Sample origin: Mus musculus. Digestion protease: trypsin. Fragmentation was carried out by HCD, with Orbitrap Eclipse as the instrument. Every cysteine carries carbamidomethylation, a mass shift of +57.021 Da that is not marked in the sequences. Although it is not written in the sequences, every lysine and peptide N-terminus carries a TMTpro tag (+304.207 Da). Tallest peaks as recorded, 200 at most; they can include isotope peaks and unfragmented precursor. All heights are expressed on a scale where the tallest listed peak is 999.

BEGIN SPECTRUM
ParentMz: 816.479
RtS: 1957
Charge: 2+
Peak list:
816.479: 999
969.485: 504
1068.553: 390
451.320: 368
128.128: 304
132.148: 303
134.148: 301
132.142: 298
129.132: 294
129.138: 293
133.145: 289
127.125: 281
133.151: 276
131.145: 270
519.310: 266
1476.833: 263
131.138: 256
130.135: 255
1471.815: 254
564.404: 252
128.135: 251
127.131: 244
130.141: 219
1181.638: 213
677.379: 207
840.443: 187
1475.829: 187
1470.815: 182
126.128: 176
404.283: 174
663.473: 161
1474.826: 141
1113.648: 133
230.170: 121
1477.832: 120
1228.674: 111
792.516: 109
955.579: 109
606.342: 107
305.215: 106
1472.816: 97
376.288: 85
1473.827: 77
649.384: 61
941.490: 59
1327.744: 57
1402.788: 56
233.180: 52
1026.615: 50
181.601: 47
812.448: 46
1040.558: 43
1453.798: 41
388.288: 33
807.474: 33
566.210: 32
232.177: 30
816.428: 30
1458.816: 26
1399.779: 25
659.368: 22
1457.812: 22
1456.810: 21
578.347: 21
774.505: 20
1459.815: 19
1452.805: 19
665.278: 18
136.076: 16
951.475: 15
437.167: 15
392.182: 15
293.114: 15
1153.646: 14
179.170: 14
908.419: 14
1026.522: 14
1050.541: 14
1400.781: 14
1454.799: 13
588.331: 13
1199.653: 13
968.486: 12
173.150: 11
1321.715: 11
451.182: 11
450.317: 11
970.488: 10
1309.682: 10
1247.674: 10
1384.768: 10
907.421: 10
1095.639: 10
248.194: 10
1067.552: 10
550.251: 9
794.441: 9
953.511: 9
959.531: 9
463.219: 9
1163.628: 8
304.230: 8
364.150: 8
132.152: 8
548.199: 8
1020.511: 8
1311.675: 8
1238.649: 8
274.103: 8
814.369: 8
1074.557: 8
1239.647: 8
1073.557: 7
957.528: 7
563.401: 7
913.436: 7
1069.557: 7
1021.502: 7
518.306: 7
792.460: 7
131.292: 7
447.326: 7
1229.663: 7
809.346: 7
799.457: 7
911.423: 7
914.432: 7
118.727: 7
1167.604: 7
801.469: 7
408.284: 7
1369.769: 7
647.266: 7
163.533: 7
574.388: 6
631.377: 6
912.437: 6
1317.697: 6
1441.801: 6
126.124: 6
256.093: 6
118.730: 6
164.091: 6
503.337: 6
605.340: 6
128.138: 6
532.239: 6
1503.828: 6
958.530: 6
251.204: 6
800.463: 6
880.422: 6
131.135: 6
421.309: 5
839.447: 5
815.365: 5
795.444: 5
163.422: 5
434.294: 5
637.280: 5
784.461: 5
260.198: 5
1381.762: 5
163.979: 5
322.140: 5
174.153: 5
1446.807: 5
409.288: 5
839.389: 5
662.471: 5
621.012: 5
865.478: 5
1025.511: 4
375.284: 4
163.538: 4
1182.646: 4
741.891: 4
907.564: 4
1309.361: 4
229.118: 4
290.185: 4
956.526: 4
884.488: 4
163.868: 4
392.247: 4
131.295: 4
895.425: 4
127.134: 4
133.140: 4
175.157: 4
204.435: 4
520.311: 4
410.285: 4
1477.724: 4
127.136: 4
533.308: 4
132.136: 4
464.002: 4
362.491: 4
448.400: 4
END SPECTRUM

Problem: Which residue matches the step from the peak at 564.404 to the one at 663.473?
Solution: Gap: 99.069 | Match: valine (V) | Residue mass: 99.068

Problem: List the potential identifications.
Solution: VDSAYEVIK [99%]

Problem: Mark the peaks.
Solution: reporter ion = 126.124; reporter ion = 126.128; reporter ion = 127.125; reporter ion = 127.131; reporter ion = 127.134; reporter ion = 127.136; reporter ion = 128.128; reporter ion = 128.135; reporter ion = 128.138; reporter ion = 129.132; reporter ion = 129.138; reporter ion = 130.135; reporter ion = 130.141; reporter ion = 131.135; reporter ion = 131.138; reporter ion = 131.145; reporter ion = 132.136; reporter ion = 132.142; reporter ion = 132.148; reporter ion = 132.152; reporter ion = 133.140; reporter ion = 133.145; reporter ion = 133.151; reporter ion = 134.148; imm(Y) = 136.076; int EV = 229.118; int DSA-H2O = 256.093; int DSA = 274.103; int YE = 293.114; tag ion = 305.215; int SAY = 322.140; int AYE = 364.150; a1 = 376.288; int YEV = 392.182; b1 = 404.283; y1-NH3 = 434.294; int DSAY = 437.167; int SAYE = 451.182; y1 = 451.320; int AYEV = 463.219; b2 = 519.310; b2 M+1 = 520.311; y2 = 564.404; a3 = 578.347; b3-H2O = 588.331; b3 = 606.342; a4 = 649.384; b4-H2O = 659.368; y3 = 663.473; b4 = 677.379; y4-H2O = 774.505; y4 = 792.516; precursor-H2O++ = 807.474; a5 = 812.448; precursor++ = 816.479; b5 = 840.443; a6 = 941.490; b6-H2O = 951.475; y5 = 955.579; b6 = 969.485; b6 M+1 = 970.488; y6 = 1026.615; a7 = 1040.558; b7-H2O = 1050.541; b7 = 1068.553; b7 M+1 = 1069.557; y7-H2O = 1095.639; y7 = 1113.648; a8 = 1153.646; b8-H2O = 1163.628; b8 = 1181.638; b8 M+1 = 1182.646; y8 = 1228.674

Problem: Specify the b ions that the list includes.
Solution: b1, b2, b3, b4, b5, b6, b7 and b8.

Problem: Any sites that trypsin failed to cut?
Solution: Zero missed sites.

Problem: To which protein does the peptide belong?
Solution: L-lactate dehydrogenase B chain (Ldhb, P16125), residues 236 to 244; the same sequence is also encoded elsewhere (other genes: 1).

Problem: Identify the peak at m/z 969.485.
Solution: m/z 969.485 is labelled b6, which refers to the first 6 residues (VDSAYE), charge 1+.